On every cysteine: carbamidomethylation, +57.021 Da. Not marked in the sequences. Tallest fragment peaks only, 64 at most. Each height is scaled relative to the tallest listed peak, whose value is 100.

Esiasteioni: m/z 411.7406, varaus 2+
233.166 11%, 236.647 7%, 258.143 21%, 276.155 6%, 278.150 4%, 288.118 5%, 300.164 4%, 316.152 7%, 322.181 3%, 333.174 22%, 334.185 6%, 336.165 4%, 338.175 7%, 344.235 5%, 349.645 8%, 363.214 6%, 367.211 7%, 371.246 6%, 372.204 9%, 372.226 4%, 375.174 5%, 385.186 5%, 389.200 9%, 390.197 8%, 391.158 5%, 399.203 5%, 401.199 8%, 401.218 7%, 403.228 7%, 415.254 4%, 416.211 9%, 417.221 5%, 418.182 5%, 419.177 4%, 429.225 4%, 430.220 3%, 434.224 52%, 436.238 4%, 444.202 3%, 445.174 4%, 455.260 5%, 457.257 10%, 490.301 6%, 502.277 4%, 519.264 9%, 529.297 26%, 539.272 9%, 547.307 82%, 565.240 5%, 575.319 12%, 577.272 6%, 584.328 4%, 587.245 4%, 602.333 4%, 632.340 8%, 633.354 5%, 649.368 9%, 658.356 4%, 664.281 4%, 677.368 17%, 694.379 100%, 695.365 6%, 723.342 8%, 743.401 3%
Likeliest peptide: KFLTGEK
P(correct): 99%
Lower-ranked matches: nothing close
Elemental formula: C38H63N9O11
Monoisotopic mass: 821.4647 Da
Backbone bonds with an ion: 5 of 6
Observed mass: 821.467 Da
Order taken from the database: E6-K7
Peak labels:
276.155 y2 +EK
333.174 y3 +G
434.224 y4 +T
547.307 y5 +L
694.379 y6 +F
490.301 b4
258.143 y2-18
316.152 y3-17
416.211 y4-18
529.297 y5-18
371.246 b3-18
372.226 b3-17
236.647 b4-18^2
658.356 b6-18
403.228 precursor-17^2
288.118 internal TGE
401.199 internal LTGE

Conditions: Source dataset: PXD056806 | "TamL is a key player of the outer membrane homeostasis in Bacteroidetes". Material from Flavobacterium johnsoniae was analysed. Experimental condition: medium: CYE medium. Protein digestion was performed with trypsin. Instrument | timsTOF Pro.